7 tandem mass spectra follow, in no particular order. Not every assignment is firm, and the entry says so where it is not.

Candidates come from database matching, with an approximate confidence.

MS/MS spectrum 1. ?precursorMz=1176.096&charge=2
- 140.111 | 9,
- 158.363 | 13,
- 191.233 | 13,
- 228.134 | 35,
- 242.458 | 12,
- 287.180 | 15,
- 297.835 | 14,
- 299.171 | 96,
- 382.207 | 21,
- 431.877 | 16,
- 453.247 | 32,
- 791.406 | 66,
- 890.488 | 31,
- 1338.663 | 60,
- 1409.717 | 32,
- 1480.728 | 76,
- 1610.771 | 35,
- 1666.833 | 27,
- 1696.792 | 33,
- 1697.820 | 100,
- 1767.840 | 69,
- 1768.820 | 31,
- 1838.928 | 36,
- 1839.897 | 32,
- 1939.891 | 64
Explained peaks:
791.406  y7
890.488  y8 +V
1338.663  y11 +C(+119.00)LI
1409.717  y12 +A
1480.728  y13 +A
1696.792  y15 +SE
1767.840  y16 +A
228.134  b2 +IN
299.171  b3 +A
Peptide: INALTAASEAAC(+119.00)LIVSVDETIK (possible)

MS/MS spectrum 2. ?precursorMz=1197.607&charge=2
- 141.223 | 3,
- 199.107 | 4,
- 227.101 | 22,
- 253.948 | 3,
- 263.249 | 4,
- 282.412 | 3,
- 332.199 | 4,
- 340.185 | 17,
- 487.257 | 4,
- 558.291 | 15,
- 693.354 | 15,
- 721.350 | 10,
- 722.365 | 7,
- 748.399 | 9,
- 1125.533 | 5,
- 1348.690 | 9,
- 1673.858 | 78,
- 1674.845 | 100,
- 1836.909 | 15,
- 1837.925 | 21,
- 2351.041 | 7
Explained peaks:
748.399  y6
1348.690  y11
1673.858  y14 +PLD
1836.909  y15 +Y
227.101  b2 +PE
340.185  b3 +L
487.257  b4 +F
558.291  b5 +A
721.350  b6 +Y
199.107  a2
693.354  a6
1837.925  y15 13C
Peptide: PELFAYPLDWSIVDSILMER (probable)
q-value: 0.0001 | Protein: RNA-binding protein 25 (RBM25, P49756) | Organism: Homo sapiens

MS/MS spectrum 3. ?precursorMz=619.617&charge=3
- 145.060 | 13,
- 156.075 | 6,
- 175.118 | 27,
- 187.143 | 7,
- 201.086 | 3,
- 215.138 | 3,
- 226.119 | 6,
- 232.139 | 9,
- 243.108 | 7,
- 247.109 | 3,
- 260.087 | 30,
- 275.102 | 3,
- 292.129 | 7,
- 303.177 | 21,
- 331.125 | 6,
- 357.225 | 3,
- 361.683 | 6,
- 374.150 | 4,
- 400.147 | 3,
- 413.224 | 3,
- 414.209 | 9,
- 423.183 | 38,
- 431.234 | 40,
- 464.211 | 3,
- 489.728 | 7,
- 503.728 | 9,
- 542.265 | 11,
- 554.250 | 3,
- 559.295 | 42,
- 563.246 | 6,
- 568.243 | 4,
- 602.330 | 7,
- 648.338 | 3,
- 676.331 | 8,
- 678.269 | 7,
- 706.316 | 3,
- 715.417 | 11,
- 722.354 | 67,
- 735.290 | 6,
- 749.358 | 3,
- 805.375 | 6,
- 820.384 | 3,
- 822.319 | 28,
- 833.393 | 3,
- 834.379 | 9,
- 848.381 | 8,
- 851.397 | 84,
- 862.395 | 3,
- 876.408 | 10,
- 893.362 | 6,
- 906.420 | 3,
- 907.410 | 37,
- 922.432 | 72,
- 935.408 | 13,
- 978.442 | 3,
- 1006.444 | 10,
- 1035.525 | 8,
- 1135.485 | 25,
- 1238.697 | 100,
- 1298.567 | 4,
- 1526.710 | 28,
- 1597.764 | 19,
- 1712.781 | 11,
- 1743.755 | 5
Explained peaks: no ion series assigned
Peptide: no peptide assigned

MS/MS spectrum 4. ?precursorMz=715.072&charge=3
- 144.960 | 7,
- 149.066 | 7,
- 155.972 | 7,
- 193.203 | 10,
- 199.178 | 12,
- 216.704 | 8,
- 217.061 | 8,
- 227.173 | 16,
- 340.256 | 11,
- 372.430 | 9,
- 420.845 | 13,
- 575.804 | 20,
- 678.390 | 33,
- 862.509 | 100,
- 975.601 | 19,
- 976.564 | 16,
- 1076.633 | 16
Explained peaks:
862.509  y7
227.173  b2 +LL
340.256  b3 +I
199.178  a2
Peptide: LLIIDSNLGVQDVENLKFL (possible)

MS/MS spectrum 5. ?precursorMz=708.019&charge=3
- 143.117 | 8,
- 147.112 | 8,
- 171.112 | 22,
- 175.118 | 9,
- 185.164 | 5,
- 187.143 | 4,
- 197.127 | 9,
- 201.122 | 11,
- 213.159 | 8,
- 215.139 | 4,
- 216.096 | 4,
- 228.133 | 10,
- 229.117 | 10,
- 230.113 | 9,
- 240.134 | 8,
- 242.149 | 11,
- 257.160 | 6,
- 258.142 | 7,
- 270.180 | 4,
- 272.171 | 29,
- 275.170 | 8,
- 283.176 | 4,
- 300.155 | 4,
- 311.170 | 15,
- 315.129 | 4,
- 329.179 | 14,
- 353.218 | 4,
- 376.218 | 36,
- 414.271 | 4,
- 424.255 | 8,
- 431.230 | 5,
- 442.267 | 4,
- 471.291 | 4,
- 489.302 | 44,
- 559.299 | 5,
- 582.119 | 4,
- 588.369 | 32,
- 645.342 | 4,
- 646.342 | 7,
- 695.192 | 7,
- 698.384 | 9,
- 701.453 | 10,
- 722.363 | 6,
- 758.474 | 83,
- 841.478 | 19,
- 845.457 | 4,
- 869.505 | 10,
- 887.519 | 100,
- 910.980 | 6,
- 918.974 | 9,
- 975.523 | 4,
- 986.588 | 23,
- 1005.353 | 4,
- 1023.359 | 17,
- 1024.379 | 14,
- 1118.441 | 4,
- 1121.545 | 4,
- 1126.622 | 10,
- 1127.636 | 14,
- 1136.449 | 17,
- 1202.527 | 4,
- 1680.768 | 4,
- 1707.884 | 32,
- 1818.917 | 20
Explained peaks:
147.112  y1 +K
275.170  y2 +Q
376.218  y3 +T
489.302  y4 +L
588.369  y5 +V
701.453  y6 +L
758.474  y7 +G
887.519  y8 +E
986.588  y9 +V
1680.768  y14
171.112  b2 +LG
228.133  b3 +G
329.179  b4 +T
442.267  b5 +I
1136.449  b10
257.160  y2-H2O
258.142  y2-NH3
471.291  y4-H2O
869.505  y8-H2O
311.170  b4-H2O
424.255  b5-H2O
1005.353  b9-H2O
1118.441  b10-H2O
143.117  a2
414.271  a5
185.164  int. LV-CO
187.143  int. TI-CO
197.127  int. TI-H2O
201.122  int. ID-CO
213.159  int. LV
215.139  int. TI
216.096  int. GGT
229.117  int. ID
230.113  int. TQ
270.180  int. GLV
300.155  int. EGL
582.119  int. DDC(+119.00)E
Peptide: LGGTIDDC(+119.00)ELVEGLVLTQK (probable)
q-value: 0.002 | Protein: T-complex protein 1 subunit delta (CCT4, P50991) | Organism: Homo sapiens

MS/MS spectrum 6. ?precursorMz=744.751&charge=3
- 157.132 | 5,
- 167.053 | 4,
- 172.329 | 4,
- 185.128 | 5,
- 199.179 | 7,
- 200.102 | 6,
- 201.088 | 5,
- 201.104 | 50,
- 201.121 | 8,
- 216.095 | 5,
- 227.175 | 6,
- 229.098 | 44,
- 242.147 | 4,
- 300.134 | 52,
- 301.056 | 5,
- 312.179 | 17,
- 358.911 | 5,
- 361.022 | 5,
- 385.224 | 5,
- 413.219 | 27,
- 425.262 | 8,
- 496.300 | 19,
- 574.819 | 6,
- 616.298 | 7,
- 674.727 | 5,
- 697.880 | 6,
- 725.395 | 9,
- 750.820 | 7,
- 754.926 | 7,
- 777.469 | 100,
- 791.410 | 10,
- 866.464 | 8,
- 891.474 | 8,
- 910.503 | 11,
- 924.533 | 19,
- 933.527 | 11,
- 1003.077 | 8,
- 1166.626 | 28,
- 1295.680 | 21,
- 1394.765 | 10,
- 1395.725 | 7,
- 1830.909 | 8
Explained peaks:
910.503  y8
229.098  b2 +MP
300.134  b3 +A
413.219  b4 +L
891.474  b16-NH3++
201.104  a2
385.224  a4
Peptide: MPALPLDQLQITHKDPKTGK via the M+1 peak (unlikely); or GRPGKTVDLGSGDGRIVLAAHR (unlikely); or ISVINFLDQLSLVVRTMQR (unlikely)
The fragments do not clearly separate these candidates.

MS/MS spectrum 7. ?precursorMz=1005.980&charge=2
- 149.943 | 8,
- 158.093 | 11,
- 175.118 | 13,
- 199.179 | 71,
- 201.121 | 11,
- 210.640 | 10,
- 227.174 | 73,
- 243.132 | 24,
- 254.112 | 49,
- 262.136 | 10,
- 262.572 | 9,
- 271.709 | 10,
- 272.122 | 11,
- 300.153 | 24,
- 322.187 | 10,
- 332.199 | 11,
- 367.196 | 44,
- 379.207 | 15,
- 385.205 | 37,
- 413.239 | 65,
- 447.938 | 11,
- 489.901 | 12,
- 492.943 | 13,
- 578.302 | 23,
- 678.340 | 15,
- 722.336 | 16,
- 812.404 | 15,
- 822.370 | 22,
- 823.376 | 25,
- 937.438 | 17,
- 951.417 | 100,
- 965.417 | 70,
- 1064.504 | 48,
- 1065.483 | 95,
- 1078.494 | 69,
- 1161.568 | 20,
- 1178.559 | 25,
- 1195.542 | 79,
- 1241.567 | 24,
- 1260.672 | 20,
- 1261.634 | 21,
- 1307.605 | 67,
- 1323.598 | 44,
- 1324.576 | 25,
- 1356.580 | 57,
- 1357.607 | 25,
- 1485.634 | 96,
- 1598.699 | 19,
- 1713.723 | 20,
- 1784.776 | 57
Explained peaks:
262.136  y2 +DK
722.336  y5 +LW(+31.99)E
965.417  y7 +NE
1078.494  y8 +L
1241.567  y9 +Y
1356.580  y10 +D
1485.634  y11 +E
1598.699  y12 +L
1713.723  y13 +D
1784.776  y14 +A
227.174  b2 +IL
413.239  b4 +AD
199.179  a2
300.153  int. LAD
Peptide: ILADLEDYLNELW(+31.99)EDK (probable)
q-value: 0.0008

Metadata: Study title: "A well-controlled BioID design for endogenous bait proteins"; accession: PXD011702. The analysed material came from Homo sapiens. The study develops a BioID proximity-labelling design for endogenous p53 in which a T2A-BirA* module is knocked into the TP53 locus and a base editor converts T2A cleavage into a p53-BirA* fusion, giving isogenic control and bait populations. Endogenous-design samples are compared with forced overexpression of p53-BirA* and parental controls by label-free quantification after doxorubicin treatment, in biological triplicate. Cleavage enzyme: trypsin. Acquired on Q Exactive. Multiply charged fragments may be listed at their singly charged m/z, since the data were charge-deconvoluted.